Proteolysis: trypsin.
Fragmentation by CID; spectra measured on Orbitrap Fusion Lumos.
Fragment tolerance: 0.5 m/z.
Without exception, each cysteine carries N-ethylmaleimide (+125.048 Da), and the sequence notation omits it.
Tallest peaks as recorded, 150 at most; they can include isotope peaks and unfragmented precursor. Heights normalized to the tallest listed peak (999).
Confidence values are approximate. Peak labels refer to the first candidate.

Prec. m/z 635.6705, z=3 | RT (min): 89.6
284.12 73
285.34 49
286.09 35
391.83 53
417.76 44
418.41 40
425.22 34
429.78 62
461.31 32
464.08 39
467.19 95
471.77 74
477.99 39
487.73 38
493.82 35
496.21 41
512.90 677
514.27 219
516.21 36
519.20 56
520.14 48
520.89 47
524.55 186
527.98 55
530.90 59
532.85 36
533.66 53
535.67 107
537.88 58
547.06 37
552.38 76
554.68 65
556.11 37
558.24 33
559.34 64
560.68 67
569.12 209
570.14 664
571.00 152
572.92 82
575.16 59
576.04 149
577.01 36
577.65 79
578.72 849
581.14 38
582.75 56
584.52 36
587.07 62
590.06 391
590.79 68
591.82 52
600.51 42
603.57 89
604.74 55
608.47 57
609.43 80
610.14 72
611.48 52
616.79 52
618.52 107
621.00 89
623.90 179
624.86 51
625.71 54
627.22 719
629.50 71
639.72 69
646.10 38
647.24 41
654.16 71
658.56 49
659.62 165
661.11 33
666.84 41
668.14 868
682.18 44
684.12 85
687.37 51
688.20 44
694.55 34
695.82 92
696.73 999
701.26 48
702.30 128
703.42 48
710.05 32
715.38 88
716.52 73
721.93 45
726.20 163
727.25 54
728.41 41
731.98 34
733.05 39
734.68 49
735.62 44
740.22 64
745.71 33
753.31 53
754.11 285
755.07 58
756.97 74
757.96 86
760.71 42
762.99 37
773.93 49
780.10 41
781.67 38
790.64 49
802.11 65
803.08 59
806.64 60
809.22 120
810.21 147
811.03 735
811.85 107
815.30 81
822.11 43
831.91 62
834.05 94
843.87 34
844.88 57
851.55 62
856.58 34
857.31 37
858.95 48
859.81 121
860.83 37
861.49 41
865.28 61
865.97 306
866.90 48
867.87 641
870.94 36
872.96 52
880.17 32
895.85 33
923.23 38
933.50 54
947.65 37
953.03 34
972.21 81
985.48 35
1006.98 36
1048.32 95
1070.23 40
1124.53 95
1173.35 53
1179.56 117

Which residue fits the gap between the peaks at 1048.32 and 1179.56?
The residue matching the gap of 131.24 is methionine (M), residue mass 131.04.

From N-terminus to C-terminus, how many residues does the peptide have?
18 residues in total.

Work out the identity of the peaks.
696.73 b14 2+; 668.14 b13 2+; 627.22 y6; 512.90 y4; 570.14 y5; 590.06 b11 2+; 865.97 b17 2+; 524.55 b10 2+; 726.20 y7; 571.00 y5 iso1; 809.22 b16 2+; 1179.56 b11; 467.19 b9 2+; 1048.32 b10; 972.21 y9; 727.25 y7 iso1; 464.08 b4

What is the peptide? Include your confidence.
HINVLGEAVDMVGGPQIR
How sure: 0.99

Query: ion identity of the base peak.
The m/z 696.73 peak is b14 2+, meaning the first 14 residues (HINVLGEAVDMVGG), charge 2+.

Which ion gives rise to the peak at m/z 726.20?
The signal at m/z 726.20 is annotated y7: the last 7 residues (VGGPQIR), charge 1+.